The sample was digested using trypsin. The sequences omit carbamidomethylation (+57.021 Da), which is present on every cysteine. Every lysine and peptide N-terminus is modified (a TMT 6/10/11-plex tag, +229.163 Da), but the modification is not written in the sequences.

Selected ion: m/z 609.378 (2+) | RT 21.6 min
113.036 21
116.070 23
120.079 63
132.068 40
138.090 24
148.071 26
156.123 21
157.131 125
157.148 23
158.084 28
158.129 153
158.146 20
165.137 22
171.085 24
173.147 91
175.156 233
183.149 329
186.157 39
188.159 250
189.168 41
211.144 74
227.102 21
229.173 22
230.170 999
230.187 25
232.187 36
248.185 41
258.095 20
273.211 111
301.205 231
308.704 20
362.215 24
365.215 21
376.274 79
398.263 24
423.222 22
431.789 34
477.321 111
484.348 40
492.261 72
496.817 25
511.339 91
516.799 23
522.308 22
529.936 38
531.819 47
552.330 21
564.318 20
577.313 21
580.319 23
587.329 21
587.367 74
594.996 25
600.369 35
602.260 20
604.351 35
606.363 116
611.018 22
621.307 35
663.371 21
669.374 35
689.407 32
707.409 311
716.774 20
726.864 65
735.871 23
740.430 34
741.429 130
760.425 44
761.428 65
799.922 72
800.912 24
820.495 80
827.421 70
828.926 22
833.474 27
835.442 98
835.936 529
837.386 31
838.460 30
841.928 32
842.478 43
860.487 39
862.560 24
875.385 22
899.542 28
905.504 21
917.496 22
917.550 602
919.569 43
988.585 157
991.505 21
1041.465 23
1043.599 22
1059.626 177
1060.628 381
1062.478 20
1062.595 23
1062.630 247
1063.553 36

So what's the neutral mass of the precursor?
Applying (m/z − 1.00728) × 2 yields 1216.741 Da.

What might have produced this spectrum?
APITETK - secure, 99%

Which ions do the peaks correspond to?
230.170 cleaved tag; 273.211 a(1); 301.205 b(1); 376.274 y(1); 398.263 b(2); 477.321 y(2); 511.339 b(3); 600.369 prec-H2O++; 606.363 y(3); 689.407 y(4)-H2O; 707.409 y(4); 741.429 b(5); 820.495 y(5); 842.478 b(6); 899.542 y(6)-H2O; 917.550 y(6)

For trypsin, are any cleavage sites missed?
No, none.

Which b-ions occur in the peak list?
b1, b2, b3, b5 and b6.